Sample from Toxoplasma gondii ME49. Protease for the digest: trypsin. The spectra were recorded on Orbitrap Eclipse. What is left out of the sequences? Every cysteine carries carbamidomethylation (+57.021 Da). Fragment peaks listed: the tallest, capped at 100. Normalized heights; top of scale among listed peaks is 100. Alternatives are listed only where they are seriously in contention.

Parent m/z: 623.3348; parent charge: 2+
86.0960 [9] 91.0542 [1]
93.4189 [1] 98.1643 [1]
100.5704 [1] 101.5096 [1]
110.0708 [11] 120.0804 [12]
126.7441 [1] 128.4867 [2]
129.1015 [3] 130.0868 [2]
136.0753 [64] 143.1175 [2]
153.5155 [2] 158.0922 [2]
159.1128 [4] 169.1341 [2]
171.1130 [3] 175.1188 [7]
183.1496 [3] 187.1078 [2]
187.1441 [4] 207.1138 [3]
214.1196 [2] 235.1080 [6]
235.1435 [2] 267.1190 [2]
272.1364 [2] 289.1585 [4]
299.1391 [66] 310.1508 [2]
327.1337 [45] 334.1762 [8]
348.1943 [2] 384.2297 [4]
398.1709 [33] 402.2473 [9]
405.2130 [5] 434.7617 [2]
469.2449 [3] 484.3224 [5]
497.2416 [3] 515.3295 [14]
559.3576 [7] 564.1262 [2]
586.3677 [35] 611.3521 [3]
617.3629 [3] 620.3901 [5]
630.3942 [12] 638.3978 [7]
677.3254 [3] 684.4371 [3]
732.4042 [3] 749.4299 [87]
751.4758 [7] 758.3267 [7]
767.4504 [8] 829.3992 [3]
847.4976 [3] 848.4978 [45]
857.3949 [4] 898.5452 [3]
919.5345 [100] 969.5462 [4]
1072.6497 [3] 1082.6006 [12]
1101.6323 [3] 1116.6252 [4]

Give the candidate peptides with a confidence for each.
YYAVYAILNR
Estimated probability: 99%

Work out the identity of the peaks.
y1 175.1188, y2 289.1585, y3 402.2473, y4 515.3295, y5 586.3677, y6 749.4299, y7 848.4978, y8 919.5345, y9 1082.6006, b2 327.1337, b3 398.1709, b4 497.2416, y1-NH3 158.0922, y2-NH3 272.1364, y6-NH3 732.4042, a2 299.1391, a4 469.2449, int(AV-CO) 143.1175, int(AV) 171.1130, int(YA-CO) 207.1138, int(YA) 235.1080, int(YAV) 334.1762, int(YAI) 348.1943, int(AVYA) 405.2130, L/I immonium 86.0960, Y immonium 136.0753

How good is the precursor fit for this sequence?
We calculate m/z 623.3350, so the error is -0.2 ppm.